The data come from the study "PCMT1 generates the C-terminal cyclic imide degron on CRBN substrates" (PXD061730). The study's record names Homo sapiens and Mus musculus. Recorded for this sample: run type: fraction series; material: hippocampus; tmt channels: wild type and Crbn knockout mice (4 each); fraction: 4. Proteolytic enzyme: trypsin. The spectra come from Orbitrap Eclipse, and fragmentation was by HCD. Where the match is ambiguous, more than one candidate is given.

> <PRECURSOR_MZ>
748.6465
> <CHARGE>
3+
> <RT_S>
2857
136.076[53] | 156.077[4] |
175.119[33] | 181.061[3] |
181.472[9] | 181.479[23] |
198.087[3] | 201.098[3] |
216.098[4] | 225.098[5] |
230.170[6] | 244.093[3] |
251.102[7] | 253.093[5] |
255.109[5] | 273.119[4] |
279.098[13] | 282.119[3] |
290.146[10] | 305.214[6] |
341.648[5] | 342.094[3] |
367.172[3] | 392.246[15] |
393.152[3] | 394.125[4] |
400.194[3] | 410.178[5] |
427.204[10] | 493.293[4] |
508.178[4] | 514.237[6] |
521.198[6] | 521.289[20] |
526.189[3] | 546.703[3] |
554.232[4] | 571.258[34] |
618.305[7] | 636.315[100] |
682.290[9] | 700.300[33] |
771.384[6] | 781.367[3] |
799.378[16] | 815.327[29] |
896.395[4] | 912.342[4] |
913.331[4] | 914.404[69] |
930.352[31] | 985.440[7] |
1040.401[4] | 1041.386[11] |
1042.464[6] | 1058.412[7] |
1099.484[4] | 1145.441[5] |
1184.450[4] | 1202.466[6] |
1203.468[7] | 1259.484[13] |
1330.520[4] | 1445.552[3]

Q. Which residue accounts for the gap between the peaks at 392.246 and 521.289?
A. The difference is 129.043, which corresponds to glutamate (E), residue mass 129.043.

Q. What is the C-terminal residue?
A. Arginine (R).

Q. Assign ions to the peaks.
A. y1 +R 175.119, y2 +D 290.146, y3 +H 427.204, y4 +S 514.237, y5 +G 571.258, y6 +E 700.300, y7 +D 815.327, y8 +D 930.352, y9 +Q 1058.412, y10 +S 1145.441, y11 +G 1202.466, y12 +G 1259.484, y13 +A 1330.520, y14 +D 1445.552, b1 +[+304.2071]-S 392.246, b2 +E 521.289, b3 +D 636.315, b4 +Y 799.378, b5 +D 914.404, b6 +A 985.440, b7 +G 1042.464, b8 +G 1099.484, y2-NH3 273.119, y3-NH3 410.178, y5-NH3 554.232, y6-H2O 682.290, y6-H2O++ 341.648, y8-H2O 912.342, y8-NH3 913.331, y9-H2O 1040.401, y9-NH3 1041.386, y9-NH3++ 521.198, y11-H2O 1184.450, b3-H2O 618.305, b4-H2O 781.367, b5-H2O 896.395, a2 493.293, a4 771.384, internal-SQ-H2O 198.087, internal-SQ 216.098, internal-SH 225.098, internal-QD 244.093, internal-DY-CO 251.102, internal-HD 253.093, internal-DY 279.098, internal-GSH 282.119, internal-DYD 394.125, imm(Y) 136.076, cleaved tag 305.214, y11 M+1 1203.468

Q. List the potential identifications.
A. [+304.2071]-SEDYDAGGSQDDEGSHDR
How sure: almost certain, 99%

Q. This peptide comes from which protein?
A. BTB/POZ domain-containing protein 8 (Btbd8, D3YUB6, Mus musculus), residues 1226 to 1243; it is shared, with other genes numbering 1.

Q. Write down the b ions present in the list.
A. b1, b2, b3, b4, b5, b6, b7 and b8.

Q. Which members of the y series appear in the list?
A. y1, y2, y3, y4, y5, y6, y7, y8, y9, y10, y11, y12, y13 and y14.

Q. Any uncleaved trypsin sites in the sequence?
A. The peptide contains none.